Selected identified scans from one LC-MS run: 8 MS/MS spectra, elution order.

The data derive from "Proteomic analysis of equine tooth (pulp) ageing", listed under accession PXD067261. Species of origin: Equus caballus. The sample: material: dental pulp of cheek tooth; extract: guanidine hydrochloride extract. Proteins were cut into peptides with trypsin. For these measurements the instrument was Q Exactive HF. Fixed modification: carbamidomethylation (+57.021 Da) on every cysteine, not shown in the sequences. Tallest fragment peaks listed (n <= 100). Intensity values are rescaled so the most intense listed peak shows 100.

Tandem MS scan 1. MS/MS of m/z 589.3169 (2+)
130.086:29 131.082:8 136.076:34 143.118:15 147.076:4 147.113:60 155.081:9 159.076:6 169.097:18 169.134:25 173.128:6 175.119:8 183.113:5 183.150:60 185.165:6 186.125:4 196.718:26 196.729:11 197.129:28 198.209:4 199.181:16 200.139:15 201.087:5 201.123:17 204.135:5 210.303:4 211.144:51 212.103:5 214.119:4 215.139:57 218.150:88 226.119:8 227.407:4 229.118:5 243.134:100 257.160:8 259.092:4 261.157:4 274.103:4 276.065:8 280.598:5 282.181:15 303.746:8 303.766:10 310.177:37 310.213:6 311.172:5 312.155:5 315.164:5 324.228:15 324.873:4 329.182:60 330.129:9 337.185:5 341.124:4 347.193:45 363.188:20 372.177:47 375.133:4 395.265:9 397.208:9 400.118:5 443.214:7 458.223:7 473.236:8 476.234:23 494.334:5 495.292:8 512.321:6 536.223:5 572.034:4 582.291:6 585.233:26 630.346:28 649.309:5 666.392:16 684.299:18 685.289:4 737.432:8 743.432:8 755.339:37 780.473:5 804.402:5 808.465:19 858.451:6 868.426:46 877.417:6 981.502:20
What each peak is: 130.086 is y1-NH3, 136.076 is Imm-Y, 147.113 is y1, 169.134 is a2, 197.129 is b2, 310.177 is y2, 310.213 is b3, 324.228 is internal-PLL, 375.133 is internal-VCD, 395.265 is internal-PLLA, 494.334 is b5, 585.233 is y4, 684.299 is y5, 755.339 is y6, 868.426 is y7, 981.502 is y8
Ranked matches: {"VPLLAVCDYK": "99%"}
Apparently also in the isolation window: KGVNLPGAAVDLPAVSEK [z=3] - 186.125 is b2, 363.188 is y3, 512.321 is b5, 630.346 is y6, 666.392 is b7, 737.432 is b8, 743.432 is y7, 808.465 is b9, 858.451 is y8

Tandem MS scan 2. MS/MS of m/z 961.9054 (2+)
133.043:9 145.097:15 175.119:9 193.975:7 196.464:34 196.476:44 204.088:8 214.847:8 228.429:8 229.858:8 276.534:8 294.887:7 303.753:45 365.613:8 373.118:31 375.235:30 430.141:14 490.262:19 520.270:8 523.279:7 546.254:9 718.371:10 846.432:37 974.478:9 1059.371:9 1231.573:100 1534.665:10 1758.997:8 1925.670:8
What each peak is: 133.043 is Imm-C(cam), 175.119 is y1, 373.118 is internal-PCD, 375.235 is y3, 430.141 is internal-DGPC, 490.262 is y4, 718.371 is y6, 846.432 is y8, 1059.371 is b9-H2O, 1231.573 is y11
Ranked matches: {"FDGPCDPCQGALDDLSR": "90%"}

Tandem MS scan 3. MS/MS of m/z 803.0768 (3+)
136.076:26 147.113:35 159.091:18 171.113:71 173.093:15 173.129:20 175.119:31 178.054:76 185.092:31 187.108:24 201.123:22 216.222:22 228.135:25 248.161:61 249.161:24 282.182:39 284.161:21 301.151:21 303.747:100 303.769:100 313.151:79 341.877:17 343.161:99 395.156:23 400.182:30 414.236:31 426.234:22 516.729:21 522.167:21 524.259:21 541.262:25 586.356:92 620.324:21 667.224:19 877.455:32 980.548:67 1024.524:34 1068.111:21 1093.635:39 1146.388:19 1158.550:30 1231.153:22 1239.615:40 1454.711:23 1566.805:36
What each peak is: 147.113 is y1, 171.113 is b2, 173.093 is y3-H2O^2, 228.135 is b3, 248.161 is y2, 284.161 is internal-VSP, 313.151 is internal-PSQ, 343.161 is b4, 400.182 is internal-SPSQ, 426.234 is internal-PSQI, 541.262 is internal-PSQID, 620.324 is y5, 877.455 is y8, 1024.524 is y9, 1239.615 is y11, 1566.805 is y14
Ranked matches: {"LGGDVSPSQIDVSQFGSLKEDTK": "90%"}

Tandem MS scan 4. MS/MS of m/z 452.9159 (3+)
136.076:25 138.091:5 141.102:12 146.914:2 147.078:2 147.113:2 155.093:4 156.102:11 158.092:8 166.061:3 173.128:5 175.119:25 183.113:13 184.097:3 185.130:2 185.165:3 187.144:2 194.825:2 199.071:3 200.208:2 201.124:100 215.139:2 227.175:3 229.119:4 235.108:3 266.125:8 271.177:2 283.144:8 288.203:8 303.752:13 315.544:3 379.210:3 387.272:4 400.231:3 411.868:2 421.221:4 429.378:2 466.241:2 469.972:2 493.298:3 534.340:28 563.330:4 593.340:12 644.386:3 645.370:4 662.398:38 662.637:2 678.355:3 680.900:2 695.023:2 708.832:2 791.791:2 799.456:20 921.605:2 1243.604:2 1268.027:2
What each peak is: 158.092 is y1-NH3, 175.119 is y1, 201.124 is a2, 229.119 is b2, 266.125 is internal-HQ, 271.177 is y2-NH3, 288.203 is y2, 379.210 is internal-LHQ, 387.272 is y3, 400.231 is y6^2, 466.241 is internal-SLHQ, 534.340 is y4, 645.370 is y5-NH3, 662.398 is y5, 799.456 is y6
Ranked matches: {"DLESLHQFVLR": "99%"}

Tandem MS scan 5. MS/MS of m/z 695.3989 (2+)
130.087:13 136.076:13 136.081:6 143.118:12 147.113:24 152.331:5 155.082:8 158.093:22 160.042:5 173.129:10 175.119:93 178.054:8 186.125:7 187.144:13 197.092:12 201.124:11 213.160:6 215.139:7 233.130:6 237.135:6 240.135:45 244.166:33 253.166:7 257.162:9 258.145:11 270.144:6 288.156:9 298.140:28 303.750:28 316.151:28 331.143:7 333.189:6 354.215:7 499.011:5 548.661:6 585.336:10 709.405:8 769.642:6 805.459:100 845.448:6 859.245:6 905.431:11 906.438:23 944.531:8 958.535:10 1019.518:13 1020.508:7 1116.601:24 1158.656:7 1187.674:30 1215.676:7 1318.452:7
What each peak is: 136.076 is Imm-Y, 158.093 is y1-NH3, 173.129 is a2, 175.119 is y1, 187.144 is internal-TI-CO, 201.124 is b2, 215.139 is internal-TI, 257.162 is y2-NH3, 288.156 is a3, 298.140 is b3-H2O, 316.151 is b3, 354.215 is y3-NH3, 585.336 is b5, 805.459 is y7, 944.531 is y8-NH3, 1116.601 is b10, 1187.674 is a11, 1215.676 is b11
Ranked matches: {"VTDLRYGTIPVR": "90%"}

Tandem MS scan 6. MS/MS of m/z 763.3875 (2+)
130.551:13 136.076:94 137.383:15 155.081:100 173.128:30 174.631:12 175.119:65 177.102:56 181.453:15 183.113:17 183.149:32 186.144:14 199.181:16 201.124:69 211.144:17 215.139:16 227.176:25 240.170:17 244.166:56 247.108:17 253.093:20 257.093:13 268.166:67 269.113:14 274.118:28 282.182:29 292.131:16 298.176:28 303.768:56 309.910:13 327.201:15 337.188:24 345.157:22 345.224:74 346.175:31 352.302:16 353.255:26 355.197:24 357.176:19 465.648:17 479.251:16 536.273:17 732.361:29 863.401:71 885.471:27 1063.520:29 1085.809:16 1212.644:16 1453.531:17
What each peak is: 136.076 is Imm-Y, 173.128 is a2, 175.119 is y1, 183.113 is b2-H2O, 201.124 is b2, 282.182 is b3-H2O, 345.224 is y3, 357.176 is internal-ADGL, 732.361 is y8, 863.401 is y9, 1063.520 is y11
Ranked matches: {"ISVYSIMGGSADGLR": "90%"}

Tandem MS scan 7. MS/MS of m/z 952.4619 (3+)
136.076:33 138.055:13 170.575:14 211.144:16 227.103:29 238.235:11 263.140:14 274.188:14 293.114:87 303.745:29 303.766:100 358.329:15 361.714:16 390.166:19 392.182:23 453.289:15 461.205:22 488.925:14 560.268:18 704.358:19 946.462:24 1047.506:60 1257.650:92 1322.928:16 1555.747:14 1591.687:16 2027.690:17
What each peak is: 136.076 is Imm-Y, 211.144 is internal-PL, 227.103 is internal-PE, 274.188 is y2, 293.114 is b2, 390.166 is internal-PEY, 392.182 is b3, 461.205 is b4-H2O, 560.268 is b5-H2O, 704.358 is y6, 946.462 is y9, 1047.506 is y10, 1257.650 is y12
Ranked matches: {"YEVSVVPEYFSGPGSPLTGNAATEEVR": "90%"}

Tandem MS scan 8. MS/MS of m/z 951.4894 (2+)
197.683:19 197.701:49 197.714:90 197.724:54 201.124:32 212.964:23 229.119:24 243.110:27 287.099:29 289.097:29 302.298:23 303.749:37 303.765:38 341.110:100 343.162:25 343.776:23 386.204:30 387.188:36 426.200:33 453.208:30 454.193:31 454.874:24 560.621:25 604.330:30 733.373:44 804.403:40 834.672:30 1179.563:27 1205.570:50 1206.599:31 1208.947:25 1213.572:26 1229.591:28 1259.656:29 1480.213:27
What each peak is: 201.124 is a2, 229.119 is b2, 243.110 is internal-NGA, 287.099 is internal-DNG, 343.162 is b3, 386.204 is y3-H2O, 387.188 is y3-NH3, 453.208 is b5-H2O, 454.193 is b5-NH3, 604.330 is y5, 733.373 is y6, 804.403 is y7, 1205.570 is y10
Ranked matches: {"LDNGALLCQLAETVQEK": "90%"}